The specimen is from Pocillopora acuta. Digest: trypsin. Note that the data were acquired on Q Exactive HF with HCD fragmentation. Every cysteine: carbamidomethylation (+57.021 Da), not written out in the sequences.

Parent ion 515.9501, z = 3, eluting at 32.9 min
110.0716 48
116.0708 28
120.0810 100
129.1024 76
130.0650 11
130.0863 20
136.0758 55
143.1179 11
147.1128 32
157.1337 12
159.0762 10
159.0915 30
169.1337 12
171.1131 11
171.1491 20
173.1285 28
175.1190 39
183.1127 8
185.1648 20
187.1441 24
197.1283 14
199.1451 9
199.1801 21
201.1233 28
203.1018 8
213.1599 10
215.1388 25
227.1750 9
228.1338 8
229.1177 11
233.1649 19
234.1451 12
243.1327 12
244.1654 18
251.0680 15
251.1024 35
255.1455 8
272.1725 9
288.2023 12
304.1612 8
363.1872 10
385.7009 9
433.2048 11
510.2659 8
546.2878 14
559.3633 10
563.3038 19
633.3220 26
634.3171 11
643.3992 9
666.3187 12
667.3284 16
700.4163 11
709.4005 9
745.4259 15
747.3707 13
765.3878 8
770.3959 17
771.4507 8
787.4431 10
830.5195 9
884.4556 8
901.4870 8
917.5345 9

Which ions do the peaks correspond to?
imm. F 120.0810
y1 175.1190
a2 171.1491
b5 546.2878
y2 288.2023
y7 700.4163
y8 787.4431
b2 199.1451
y6 643.3992
y9 901.4870
p-17^3+ 510.2659
y9-17 884.4556

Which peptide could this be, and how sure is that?
1. VVEAFVNSGGNAILR [99%]

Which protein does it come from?
Uncharacterized protein (PMEA_00028557, A0AAU9VZM7, Pocillopora meandrina), residues 3978 to 3992.

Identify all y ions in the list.
y1, y2, y6, y7, y8 and y9.

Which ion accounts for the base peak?
The ion observed at m/z 120.0810 is imm. F. It represents the immonium ion of phenylalanine.

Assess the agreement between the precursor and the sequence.
Expected m/z 515.9510; deviation -1.7 ppm.